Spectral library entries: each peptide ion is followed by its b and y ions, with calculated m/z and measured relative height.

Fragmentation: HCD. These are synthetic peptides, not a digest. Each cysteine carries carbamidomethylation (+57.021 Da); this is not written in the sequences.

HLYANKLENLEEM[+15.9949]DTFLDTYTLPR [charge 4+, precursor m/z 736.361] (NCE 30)
(175.12,9) = y1
(243.13,8) = b4++
(243.13,8) = b6+++
(251.15,38) = b2
(272.17,9) = y2
(300.15,6) = b5++
(385.26,9) = y3
(485.26,9) = b8++
(486.30,56) = y4
(606.62,16) = b15+++
(649.37,41) = y5
(663.35,15) = b11++
(727.39,12) = b6
(727.87,32) = b12++
(750.41,43) = y6
(801.39,9) = b13++
(858.90,37) = b14++
(865.44,100) = y7
(909.42,31) = b15++
(978.53,41) = y8
(982.96,14) = b16++
(1229.59,10) = y20++

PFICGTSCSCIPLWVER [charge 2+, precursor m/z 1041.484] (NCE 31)
(175.12,14) = y1
(245.13,79) = b2
(304.16,11) = y2
(358.21,16) = b3
(403.23,18) = y3
(518.24,6) = b4
(589.31,16) = y4
(799.45,100) = y6
(912.53,6) = y7
(1072.56,11) = y8
(1159.59,19) = y9
(1319.62,18) = y10
(1406.66,28) = y11
(1507.70,4) = y12
(1564.72,24) = y13
(1724.76,16) = y14

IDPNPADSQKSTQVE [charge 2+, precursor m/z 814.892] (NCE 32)
(148.06,13) = y1
(229.12,11) = b2
(247.13,24) = y2
(326.17,4) = b3
(375.19,4) = y3
(440.21,12) = b4
(476.24,2) = y4
(537.27,3) = b5
(563.27,2) = y5
(577.28,2) = b11++
(595.29,49) = y11++
(608.30,3) = b6
(627.80,5) = b12++
(652.31,5) = y12++
(691.36,15) = y6
(691.83,7) = b13++
(700.84,64) = y13++
(723.33,3) = b7
(741.37,4) = b14++
(758.35,5) = y14++
(810.36,2) = b8
(819.42,5) = y7
(906.45,21) = y8
(938.42,3) = b9
(1021.48,19) = y9
(1092.52,10) = y10
(1153.55,4) = b11
(1189.57,100) = y11
(1254.60,3) = b12
(1303.61,6) = y12
(1382.65,2) = b13
(1400.67,6) = y13

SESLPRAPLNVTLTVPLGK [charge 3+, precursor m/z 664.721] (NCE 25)
(147.11,1) = y1
(204.13,5) = y2
(217.08,40) = b2
(304.11,24) = b3
(317.22,1) = y3
(364.24,3) = y7++
(371.20,7) = b7++
(414.27,62) = y4
(414.76,3) = y8++
(417.20,8) = b4
(419.72,2) = b8++
(464.30,2) = y9++
(476.27,2) = b9++
(513.34,16) = y5
(521.32,1) = y10++
(533.29,29) = b10++
(582.82,29) = b11++
(614.39,64) = y6
(626.39,1) = y12++
(633.35,22) = b12++
(670.35,2) = b6
(689.89,2) = b13++
(727.47,56) = y7
(739.96,2) = y14++
(740.41,3) = b14++
(741.39,6) = b7
(788.48,100) = y15++
(789.95,1) = b15++
(828.52,79) = y8
(845.02,9) = y16++
(888.54,73) = y17++
(923.53,1) = b18++
(927.59,10) = y9
(951.53,15) = b9
(953.06,1) = y18++
(1041.63,6) = y10
(1065.57,34) = b10
(1154.71,1) = y11
(1164.64,11) = b11
(1265.68,3) = b12

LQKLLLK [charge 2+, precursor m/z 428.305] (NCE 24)
(147.11,28) = y1
(242.15,48) = b2
(260.20,15) = y2
(298.71,1) = b5++
(307.73,1) = y5++
(370.24,4) = b3
(371.76,17) = y6++
(373.28,10) = y3
(483.33,9) = b4
(486.36,23) = y4
(596.41,13) = b5
(614.46,100) = y5
(709.50,15) = b6
(742.52,23) = y6

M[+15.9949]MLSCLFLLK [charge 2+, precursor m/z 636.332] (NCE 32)
(147.11,35) = y1
(260.20,24) = y2
(279.08,48) = b2
(373.28,23) = y3
(392.17,42) = b3
(520.35,17) = y4
(633.43,12) = y5
(793.46,16) = y6
(880.50,100) = y7
(993.58,86) = y8
(1124.62,15) = y9

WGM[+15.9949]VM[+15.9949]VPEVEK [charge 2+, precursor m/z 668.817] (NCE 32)
(147.11,18) = y1
(244.11,11) = b2
(276.16,17) = y2
(375.22,18) = y3
(391.14,29) = b3
(473.75,4) = y8++
(490.21,6) = b4
(504.27,5) = y4
(547.27,6) = y9++
(575.78,2) = y10++
(601.32,100) = y5
(637.25,4) = b5
(700.39,30) = y6
(736.32,7) = b6
(847.42,31) = y7
(946.49,23) = y8
(962.41,3) = b8
(1061.48,1) = b9
(1093.53,4) = y9
(1150.55,15) = y10

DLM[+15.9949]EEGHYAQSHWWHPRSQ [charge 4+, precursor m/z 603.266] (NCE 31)
(147.08,1) = y1
(229.12,28) = b2
(244.13,2) = y4++
(312.66,8) = y5++
(376.15,9) = b3
(405.70,2) = y6++
(487.26,70) = y4
(498.74,13) = y7++
(528.25,2) = y12+++
(567.27,12) = y8++
(573.93,9) = y13+++
(592.94,16) = y14+++
(610.79,10) = y9++
(624.32,42) = y5
(635.96,17) = y15+++
(674.28,3) = b16+++
(674.82,7) = y10++
(678.97,33) = y16+++
(710.34,29) = y11++
(727.98,100) = y17+++
(791.87,36) = y12++
(810.40,39) = y6
(860.40,8) = y13++
(888.91,16) = y14++
(953.43,10) = y15++
(996.48,17) = y7

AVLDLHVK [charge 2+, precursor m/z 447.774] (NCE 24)
(147.11,3) = y1
(171.11,42) = b2
(246.18,3) = y2
(248.67,1) = y4++
(284.20,3) = b3
(306.18,1) = y5++
(362.72,25) = y6++
(383.24,4) = y3
(399.22,2) = b4
(412.26,9) = y7++
(496.32,13) = y4
(512.31,1) = b5
(611.35,28) = y5
(649.37,2) = b6
(724.44,100) = y6
(748.44,2) = b7
(823.50,2) = y7